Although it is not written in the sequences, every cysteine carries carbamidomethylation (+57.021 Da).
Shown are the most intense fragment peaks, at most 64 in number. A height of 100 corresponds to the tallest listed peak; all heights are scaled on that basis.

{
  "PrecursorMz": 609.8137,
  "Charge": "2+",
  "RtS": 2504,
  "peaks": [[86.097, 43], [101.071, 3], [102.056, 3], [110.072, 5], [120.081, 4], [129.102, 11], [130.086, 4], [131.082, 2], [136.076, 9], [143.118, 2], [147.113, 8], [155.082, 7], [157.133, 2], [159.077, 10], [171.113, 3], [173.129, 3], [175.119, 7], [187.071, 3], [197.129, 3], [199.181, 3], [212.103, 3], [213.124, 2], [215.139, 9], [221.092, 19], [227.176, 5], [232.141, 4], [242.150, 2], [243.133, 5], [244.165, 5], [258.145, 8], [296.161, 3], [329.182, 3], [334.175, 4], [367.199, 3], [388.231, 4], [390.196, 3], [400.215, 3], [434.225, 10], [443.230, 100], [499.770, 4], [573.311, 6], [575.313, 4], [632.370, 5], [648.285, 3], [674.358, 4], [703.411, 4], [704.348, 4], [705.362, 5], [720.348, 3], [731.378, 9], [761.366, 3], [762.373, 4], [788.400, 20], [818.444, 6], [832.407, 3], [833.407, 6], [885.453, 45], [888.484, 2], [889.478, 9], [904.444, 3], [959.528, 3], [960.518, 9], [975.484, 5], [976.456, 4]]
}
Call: YGLPGGTGQGVGR - very strong, 99%
Modifications: none
Formula: C52H83N17O17
Monoisotopic mass: 1217.6153 Da
Precursor mass error: -2.0 ppm
Protein match: Energy transducer TonB (EHO51_00510, A0A3G8M0C2)
Interpreted peaks:
175.119	y1 +R
232.141	y2 +G
388.231	y4 +GV
573.311	y6 +GQ
674.358	y7 +T
731.378	y8 +G
788.400	y9 +G
885.453	y10 +P
443.230	y10++
499.770	y11++ +L
221.092	b2 +YG
334.175	b3 +L
434.225	y10-H2O++
131.082	GT-CO internal
143.118	GL-CO internal
155.082	PG internal
159.077	GT internal
171.113	GL internal
212.103	PGG internal
86.097	imm. L/I
101.071	imm. Q
136.076	imm. Y

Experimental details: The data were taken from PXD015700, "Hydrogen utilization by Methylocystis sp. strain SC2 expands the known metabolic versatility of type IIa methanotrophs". The sample is from Methylocystis hydrogenophila. Recorded for this sample: strain: SC2; material: cells. Cleaved with trypsin. Run on Q Exactive.